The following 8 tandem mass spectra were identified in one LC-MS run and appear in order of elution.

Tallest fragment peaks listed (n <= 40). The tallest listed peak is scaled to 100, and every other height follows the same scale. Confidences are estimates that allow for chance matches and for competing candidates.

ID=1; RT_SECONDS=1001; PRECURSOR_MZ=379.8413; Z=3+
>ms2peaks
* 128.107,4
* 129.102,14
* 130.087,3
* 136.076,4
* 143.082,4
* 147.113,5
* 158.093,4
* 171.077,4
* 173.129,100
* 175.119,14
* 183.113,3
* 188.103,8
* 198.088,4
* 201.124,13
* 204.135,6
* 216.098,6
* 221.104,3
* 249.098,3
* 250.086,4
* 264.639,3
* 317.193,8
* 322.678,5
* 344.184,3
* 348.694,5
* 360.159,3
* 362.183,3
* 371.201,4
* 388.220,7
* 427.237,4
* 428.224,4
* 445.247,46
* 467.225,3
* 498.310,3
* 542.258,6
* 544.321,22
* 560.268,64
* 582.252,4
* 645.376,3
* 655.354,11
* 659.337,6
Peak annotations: y1+ +R 175.12; y3+ +YE 467.23; y4+ +D 582.25; y5++ +H 360.16; b2+ +(pyro)-QH 249.10; y1-NH3+ 158.09; a2+ 221.10; Y immonium 136.08
Peptide: (pyro)-QHVAHDYER 0.85

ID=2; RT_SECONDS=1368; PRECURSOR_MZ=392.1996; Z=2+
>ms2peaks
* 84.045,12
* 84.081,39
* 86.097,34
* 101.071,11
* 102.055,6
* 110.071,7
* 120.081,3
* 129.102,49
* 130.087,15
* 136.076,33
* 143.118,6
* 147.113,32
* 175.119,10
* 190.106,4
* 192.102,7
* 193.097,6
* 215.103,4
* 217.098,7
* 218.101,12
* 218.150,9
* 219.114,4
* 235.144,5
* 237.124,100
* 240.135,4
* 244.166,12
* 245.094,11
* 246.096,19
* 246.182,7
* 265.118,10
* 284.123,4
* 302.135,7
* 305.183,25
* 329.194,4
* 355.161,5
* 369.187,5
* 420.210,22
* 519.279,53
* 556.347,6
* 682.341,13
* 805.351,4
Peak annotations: y1+ +K 147.11; y2+ +A 218.15; y3+ +S 305.18; y4+ +D 420.21; y5+ +V 519.28; y6+ +Y 682.34; b2+ +TY 265.12; y1-H2O+ 129.10; y1-NH3+ 130.09; a2+ 237.12; int. VD 215.10; int. VDS-H2O 284.12; int. VDS 302.14; K-NH3 immonium 84.08; Y immonium 136.08
Peptide: TYVDSAK 0.99

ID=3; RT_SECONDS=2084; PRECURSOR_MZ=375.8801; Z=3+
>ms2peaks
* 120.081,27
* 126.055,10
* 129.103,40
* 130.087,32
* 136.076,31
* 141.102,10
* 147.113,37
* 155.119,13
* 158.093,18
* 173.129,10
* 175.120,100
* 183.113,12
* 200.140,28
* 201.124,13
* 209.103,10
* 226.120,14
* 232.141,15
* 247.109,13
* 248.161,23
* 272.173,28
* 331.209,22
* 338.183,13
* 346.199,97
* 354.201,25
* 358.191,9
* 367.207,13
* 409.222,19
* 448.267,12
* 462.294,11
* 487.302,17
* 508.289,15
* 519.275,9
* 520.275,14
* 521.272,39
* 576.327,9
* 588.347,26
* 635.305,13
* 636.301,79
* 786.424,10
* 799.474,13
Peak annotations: y1+ +K 147.11; y2+ +T 248.16; y4+ +TI 462.29; y7+ +HSL 799.47; y1-H2O+ 129.10; y1-NH3+ 130.09
Peptide: TPQHSLTITK 0.90

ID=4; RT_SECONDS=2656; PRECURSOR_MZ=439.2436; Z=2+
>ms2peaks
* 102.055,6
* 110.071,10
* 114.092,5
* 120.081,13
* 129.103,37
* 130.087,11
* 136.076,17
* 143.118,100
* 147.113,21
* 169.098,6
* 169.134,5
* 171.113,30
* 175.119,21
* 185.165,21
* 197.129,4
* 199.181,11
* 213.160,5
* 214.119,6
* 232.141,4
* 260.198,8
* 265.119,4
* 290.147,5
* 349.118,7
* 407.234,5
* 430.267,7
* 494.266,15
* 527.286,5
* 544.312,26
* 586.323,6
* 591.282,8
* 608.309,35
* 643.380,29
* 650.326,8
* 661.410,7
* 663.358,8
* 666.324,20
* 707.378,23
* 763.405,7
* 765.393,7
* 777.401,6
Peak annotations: y1+ +K 147.11; y2+ +L 260.20; y3+ +M(ox) 407.23; y4+ +S 494.27; y5+ +N 608.31; y6+ +V 707.38; b2+ +GL 171.11; y1-H2O+ 129.10; y1-NH3+ 130.09; y4-CH4SO+ 430.27; y5-CH4SO+ 544.31; y5-NH3+ 591.28; y6-CH4SO+ 643.38; a2+ 143.12; int. LV-CO 185.17; int. LV 213.16; int. VN 214.12; int. NSM(ox) 349.12
Peptide: GLVNSM(ox)LK 0.99

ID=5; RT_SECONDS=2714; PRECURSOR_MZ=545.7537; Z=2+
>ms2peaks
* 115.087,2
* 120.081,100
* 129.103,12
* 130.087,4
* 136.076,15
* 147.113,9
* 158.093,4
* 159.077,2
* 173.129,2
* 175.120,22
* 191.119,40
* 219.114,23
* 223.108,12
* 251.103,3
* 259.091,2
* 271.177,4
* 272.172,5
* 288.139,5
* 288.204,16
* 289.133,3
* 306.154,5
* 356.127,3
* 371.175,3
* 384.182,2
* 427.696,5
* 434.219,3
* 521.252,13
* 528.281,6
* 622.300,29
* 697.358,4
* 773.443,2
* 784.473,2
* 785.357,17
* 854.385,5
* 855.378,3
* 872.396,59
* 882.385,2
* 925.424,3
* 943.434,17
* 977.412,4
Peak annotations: y1+ +R 175.12; y3+ +QM 434.22; y4+ +S 521.25; y5+ +T 622.30; y7+ +SY 872.40; y8+ +A 943.43; b2+ +FA 219.11; y1-NH3+ 158.09; y2-NH3+ 289.13; y6-H2O++ 384.18; y7-H2O+ 854.39; y7-H2O++ 427.70; y8-H2O+ 925.42; b3-H2O+ 288.14; a2+ 191.12; int. AS 159.08; int. SY-CO 223.11; int. SY 251.10; F immonium 120.08; Y immonium 136.08
Peptide: FASYTSQMR 0.99

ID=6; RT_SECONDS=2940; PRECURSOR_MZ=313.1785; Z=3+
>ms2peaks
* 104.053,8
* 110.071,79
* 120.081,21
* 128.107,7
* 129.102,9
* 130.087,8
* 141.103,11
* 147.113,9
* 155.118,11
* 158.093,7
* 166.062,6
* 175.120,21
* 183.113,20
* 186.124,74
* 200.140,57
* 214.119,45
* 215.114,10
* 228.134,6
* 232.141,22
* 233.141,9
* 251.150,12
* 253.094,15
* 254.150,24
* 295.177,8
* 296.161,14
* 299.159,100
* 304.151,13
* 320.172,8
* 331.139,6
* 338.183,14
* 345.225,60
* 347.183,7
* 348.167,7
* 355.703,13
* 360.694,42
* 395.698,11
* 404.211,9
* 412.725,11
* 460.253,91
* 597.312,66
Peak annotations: y1+ +R 175.12; y2+ +G 232.14; y3+ +I 345.23; y4+ +D 460.25; y5+ +H 597.31; y5++ 299.16; y6++ +L 355.70; y7++ +N 412.73; b2+ +IN 228.13; y1-NH3+ 158.09; y2-NH3+ 215.11; y7-NH3++ 404.21; a2+ 200.14; int. LH 251.15; int. HD 253.09; H immonium 110.07
Peptide: INLHDIGR 0.99

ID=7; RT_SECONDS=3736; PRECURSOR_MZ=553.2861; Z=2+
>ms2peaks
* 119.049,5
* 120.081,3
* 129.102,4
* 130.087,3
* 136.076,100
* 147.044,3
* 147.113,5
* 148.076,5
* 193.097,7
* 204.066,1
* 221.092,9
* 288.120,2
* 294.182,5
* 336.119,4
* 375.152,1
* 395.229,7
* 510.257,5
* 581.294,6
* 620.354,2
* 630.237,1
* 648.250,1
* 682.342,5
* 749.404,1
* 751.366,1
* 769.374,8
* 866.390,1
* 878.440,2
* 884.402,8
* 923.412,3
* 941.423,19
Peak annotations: y5+ 620.35; y6+ +E 749.40; y7+ +E 878.44; F immonium 120.08
Peptide: LNEEFANLR 0.90

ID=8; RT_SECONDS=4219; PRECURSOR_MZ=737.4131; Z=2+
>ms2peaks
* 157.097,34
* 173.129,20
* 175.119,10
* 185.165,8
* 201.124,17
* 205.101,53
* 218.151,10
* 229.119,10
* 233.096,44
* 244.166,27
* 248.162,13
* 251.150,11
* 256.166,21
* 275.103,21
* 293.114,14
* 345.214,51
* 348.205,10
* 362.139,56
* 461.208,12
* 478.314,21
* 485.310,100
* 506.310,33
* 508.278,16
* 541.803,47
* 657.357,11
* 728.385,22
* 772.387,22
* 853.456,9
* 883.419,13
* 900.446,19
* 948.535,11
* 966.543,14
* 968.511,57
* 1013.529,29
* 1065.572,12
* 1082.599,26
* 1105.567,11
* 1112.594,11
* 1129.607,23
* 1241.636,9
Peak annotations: y2+ +TK 248.16; y3+ +P 345.21; y4+ +Y 508.28; y8+ 968.51; y9+ +H 1105.57; b2+ +VG 157.10; b3+ +V 256.17; b5+ +LH 506.31; b8+ +PYS 853.46; b9+ +I 966.54; b10+ +Y 1129.61; b9-H2O+ 948.54; a5+ 478.31; int. LHP 348.21
Peptide: VGVLHPYSIYPTK 0.99
Likely interfering peptide: TMEVLQDGDPGLAK, charge 2, m/z 737.37; its peaks: y2+ 218.15; b2+ 233.10; b3+ 362.14; b4+ 461.21; y5+ 485.31; y7+ 657.36; y8+ 772.39; y9+ 900.45; y10+ 1013.53; y11+ 1112.59; y12+ 1241.64

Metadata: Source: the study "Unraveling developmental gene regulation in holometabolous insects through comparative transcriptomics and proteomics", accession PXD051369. The sample under study is from Bombyx mori. Sample details: material: whole animal; time: pupa, day 3 post-pupation; stage: pupa. Proteins were subjected to digestion with trypsin. Run on Orbitrap Exploris 480, fragmented with HCD.